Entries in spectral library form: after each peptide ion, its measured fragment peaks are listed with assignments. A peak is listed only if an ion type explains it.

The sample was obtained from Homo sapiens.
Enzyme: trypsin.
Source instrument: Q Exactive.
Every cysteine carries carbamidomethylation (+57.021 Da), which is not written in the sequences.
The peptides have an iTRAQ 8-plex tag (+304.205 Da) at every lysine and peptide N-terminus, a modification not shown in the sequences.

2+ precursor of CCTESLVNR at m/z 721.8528
158.092 17.7 = y1-NH3
175.119 100.0 = y1
272.135 44.0 = y2-NH3
305.207 63.8 = whole tag
465.236 20.1 = b1
588.346 63.0 = y5
855.356 27.6 = b4
924.381 29.8 = b5-H2O
942.388 40.0 = b5
978.460 21.5 = y8
1055.481 25.1 = b6
Confidence: high, 99%

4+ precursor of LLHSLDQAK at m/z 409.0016
101.071 4.3 = imm(Q)
110.072 100.0 = imm(H)
225.098 4.0 = internal-HS
251.150 4.8 = internal-LH
305.210 11.1 = whole tag
334.722 13.9 = b3²⁺
369.232 12.3 = b4-H2O²⁺
378.238 16.9 = b4²⁺
390.299 4.7 = a1
418.293 37.5 = b1
451.315 28.5 = y1
492.294 17.7 = b6²⁺
531.378 26.7 = b2
Confidence: high, 99%

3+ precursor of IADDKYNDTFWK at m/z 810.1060
136.076 34.2 = imm(Y)
159.092 35.1 = imm(W)
305.208 52.4 = whole tag
390.298 19.3 = a1
418.293 100.0 = b1
451.315 95.3 = y1
489.331 18.4 = b2
604.357 36.0 = b3
637.396 33.7 = y2
719.384 40.3 = b4
772.408 16.0 = b8²⁺
885.508 17.8 = y4
Confidence: fairly high, 90%